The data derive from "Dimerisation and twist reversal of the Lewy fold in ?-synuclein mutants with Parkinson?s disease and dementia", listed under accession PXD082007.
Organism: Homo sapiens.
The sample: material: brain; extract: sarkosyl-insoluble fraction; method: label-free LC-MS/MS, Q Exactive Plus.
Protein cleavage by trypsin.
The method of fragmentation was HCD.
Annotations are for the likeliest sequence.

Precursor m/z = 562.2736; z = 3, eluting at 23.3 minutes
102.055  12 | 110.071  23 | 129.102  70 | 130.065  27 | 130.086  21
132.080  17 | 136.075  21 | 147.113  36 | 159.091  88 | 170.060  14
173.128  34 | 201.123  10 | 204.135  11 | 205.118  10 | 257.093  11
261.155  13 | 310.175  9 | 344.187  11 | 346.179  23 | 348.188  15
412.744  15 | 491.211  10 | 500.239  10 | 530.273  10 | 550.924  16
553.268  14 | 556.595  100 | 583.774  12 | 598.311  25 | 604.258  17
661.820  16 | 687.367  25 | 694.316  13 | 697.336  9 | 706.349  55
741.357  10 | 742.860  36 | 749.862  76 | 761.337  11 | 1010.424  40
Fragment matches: y1 +K = 147.113 | y2 +G = 204.135 | y3 +G = 261.155 | y4 +S = 348.188 | y7 +PEL = 687.367 | y7^2 = 344.187 | y11^2 = 598.311 | y13^2 +SE = 706.349 | y14^2 +S = 749.862 | y1-18 = 129.102 | y1-17 = 130.086 | b8-17^2 = 491.211 | b10-17^2 = 604.258 | b14-17^2 = 761.337 | precursor-17^3 = 556.595 | internal LS-28 = 173.128 | internal LS = 201.123 | Imm-E = 102.055 | Imm-H = 110.071 | Imm-W = 159.091
Candidate peptides:
  WSSEHRSQPELSGGK	99%
Modified residues: none
Intensity explained: 67%
Bonds covered: 8 of 14
From protein: PEX5-related protein (PEX5L, Q8IYB4)
Neutral mass: 1683.799 Da
Cleavage: one end was not made by the enzyme
Order not fixed by the main ion series: S3-E4, H5-Q8, P9-L11